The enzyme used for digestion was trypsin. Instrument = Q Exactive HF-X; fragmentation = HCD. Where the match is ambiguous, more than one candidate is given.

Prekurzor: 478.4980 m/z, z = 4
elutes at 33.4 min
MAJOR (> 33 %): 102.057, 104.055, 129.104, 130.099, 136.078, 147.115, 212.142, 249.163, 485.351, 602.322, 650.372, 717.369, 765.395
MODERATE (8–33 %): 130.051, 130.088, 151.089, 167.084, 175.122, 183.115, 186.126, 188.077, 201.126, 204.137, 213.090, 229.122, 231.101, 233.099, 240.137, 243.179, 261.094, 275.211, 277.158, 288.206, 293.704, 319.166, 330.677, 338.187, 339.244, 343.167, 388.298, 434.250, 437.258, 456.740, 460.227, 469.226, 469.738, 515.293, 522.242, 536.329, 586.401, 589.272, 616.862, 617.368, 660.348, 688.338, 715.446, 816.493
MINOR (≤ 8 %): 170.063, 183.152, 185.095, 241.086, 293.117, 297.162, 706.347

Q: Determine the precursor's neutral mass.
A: By the relation M = (m/z − 1.00728) × 4, M is 1909.963 Da.

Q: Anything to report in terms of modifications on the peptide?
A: No, none.

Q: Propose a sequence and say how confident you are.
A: MEGKYEVEETETPLKK (confidence 99%)

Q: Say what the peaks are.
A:
- imm. E, 102.057
- imm. M, 104.055
- y1-H2O, 129.104
- y1-NH3, 130.088
- imm. Y, 136.078
- y1, 147.115
- a2, 233.099
- y4++, 243.179
- b2, 261.094
- y2, 275.211
- y5++, 293.704
- internal-PLK, 339.244
- y3, 388.298
- y4, 485.351
- y5, 586.401
- y6, 715.446
- y7, 816.493

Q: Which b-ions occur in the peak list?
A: b2.

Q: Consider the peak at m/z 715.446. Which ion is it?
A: The m/z 715.446 peak is y6, meaning the last 6 residues (ETPLKK), charge 1+.

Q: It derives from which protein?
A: Formamidopyrimidine-DNA glycosylase (mutM, A0A7Z8CY35, Carnobacterium divergens), residues 77 to 92.

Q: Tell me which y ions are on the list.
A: y1, y2, y3, y4, y5, y6 and y7.